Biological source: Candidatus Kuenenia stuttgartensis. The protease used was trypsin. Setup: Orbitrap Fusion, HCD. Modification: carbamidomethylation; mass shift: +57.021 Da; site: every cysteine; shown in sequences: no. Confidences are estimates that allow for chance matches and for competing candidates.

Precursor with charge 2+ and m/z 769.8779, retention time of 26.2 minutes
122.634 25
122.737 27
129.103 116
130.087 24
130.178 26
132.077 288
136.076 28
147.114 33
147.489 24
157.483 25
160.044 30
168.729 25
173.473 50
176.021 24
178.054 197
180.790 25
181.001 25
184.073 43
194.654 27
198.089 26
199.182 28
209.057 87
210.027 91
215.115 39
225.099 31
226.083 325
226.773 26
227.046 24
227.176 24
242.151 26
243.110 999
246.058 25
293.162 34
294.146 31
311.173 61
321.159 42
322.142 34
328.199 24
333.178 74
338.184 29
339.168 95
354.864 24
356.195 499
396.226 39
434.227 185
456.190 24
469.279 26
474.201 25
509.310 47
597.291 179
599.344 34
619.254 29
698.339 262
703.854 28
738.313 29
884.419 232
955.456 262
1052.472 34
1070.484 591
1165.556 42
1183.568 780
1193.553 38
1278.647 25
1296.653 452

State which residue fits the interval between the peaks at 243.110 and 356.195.
Subtraction gives 113.085, which matches the residue mass of leucine or isoleucine (L/I) (113.084).

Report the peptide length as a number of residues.
13 residues in total.

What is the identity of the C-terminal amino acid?
K, lysine.

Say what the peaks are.
y1 at 147.114 | y3 at 333.178 | y4 at 434.227 | y5 at 597.291 | y6 at 698.339 | y7 at 884.419 | y8 at 955.456 | y9 at 1070.484 | y10 at 1183.568 | y11 at 1296.653 | b2 at 243.110 | b3 at 356.195 | b4 at 469.279 | y1-H2O at 129.103 | y1-NH3 at 130.087 | y9-H2O at 1052.472 | y10-H2O at 1165.556 | y11-H2O at 1278.647 | y12-H2O 2+ at 703.854 | b2-H2O at 225.099 | b2-NH3 at 226.083 | b3-H2O at 338.184 | b3-NH3 at 339.168 | a2 at 215.115 | a3 at 328.199 | II-CO internal at 199.182 | II internal at 227.176 | QI internal at 242.151 | YTG internal at 322.142 | DAWT internal at 474.201 | Imm-Y at 136.076

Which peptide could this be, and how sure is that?
NQIIDAWTYTGEK
Probability: 99%
Lower-ranked matches: none